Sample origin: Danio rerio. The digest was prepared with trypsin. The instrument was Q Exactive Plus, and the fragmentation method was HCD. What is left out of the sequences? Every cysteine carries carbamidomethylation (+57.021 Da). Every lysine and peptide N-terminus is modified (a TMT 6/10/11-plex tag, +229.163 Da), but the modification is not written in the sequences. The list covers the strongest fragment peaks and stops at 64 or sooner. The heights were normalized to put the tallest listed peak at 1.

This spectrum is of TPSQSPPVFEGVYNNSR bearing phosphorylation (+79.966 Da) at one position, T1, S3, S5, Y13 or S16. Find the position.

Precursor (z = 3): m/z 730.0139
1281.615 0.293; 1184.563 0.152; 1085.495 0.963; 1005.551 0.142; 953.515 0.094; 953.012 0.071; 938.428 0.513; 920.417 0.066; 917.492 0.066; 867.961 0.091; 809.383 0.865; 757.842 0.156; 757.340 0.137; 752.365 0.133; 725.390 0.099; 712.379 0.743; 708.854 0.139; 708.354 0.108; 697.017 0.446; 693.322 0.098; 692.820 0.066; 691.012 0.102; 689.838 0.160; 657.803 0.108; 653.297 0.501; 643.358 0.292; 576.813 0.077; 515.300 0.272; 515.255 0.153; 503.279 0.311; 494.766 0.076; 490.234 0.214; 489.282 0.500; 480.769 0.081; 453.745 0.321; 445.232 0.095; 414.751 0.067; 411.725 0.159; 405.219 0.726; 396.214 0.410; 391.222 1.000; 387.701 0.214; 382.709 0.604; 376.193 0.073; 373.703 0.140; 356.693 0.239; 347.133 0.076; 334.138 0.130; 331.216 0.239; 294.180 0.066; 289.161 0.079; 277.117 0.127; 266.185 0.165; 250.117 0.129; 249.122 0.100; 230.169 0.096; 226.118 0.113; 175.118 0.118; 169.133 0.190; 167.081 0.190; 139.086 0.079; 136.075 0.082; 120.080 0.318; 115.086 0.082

The peptide is TPSQS(ph)PPVFEGVYNNSR, with the modification on S5. The assignment to S5 agrees with b3 at 515.300 and b4 at 643.358, while the assignment to S3 does not. The observation of b1 at 331.216, b3 at 515.300 and b4 at 643.358 is consistent with S5 and inconsistent with T1. The fragment evidence, y7 at 809.383, y8 at 938.428 and y9 at 1085.495, agrees with S5 but not with Y13.

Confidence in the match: secure, 99%
Peak labels: 1085.495 y9, 809.383 y7, 712.379 b5-H3PO4, 938.428 y8, 653.297 y5, 120.080 imm. F, 1281.615 y11, 643.358 b4, 515.300 b3, 331.216 b1, 490.234 y4, 689.838 y12++, 1184.563 y10, 1005.551 b8-H3PO4, 752.365 y6, 334.138 internal-FEG, 277.117 internal-FE, 175.118 y1, 249.122 internal-FE-CO, 230.169 cleaved tag, 136.075 imm. Y, 376.193 y3, 294.180 internal-PPV, 920.417 y8-H2O